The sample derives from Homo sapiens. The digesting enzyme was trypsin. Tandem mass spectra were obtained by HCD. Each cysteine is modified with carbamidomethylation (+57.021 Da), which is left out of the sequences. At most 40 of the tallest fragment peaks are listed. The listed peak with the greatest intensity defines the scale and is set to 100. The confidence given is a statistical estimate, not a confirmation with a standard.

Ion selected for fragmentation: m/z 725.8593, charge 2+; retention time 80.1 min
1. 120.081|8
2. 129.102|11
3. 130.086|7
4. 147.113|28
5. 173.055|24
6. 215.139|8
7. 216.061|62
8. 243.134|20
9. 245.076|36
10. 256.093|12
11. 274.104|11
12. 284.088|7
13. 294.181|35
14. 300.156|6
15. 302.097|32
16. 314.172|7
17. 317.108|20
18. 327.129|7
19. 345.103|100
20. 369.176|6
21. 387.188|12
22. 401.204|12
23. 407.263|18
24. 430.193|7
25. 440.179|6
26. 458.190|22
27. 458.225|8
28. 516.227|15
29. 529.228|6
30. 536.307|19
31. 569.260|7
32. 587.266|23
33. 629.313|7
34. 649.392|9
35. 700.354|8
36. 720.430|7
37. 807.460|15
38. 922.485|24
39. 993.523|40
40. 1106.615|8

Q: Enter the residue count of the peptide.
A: The peptide is 13 residues long.

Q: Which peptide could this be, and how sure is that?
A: [Carbamyl]-GDELADSALEIFK [99%]

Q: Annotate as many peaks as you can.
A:
ion	m/z
b3	345.103
b2	216.061
y9	993.523
internal-DE	245.076
y2	294.181
y1	147.113
y8	922.485
b4	458.190
a3	317.108
internal-EL	243.134
y4	536.307
y3	407.263
y7	807.460
internal-ADS-H2O	256.093
internal-LADS	387.188
internal-SALE	401.204
y1-H2O	129.102
internal-ADS	274.104
y5	649.392
internal-EL-CO	215.139
F immonium	120.081
y10	1106.615
a4	430.193
internal-ELA	314.172
y6	720.430
y1-NH3	130.086
internal-LAD	300.156
b4-H2O	440.179
b5	529.228

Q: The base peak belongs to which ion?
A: That peak, m/z 345.103, is b3: the first 3 residues (GDE), charge 1+.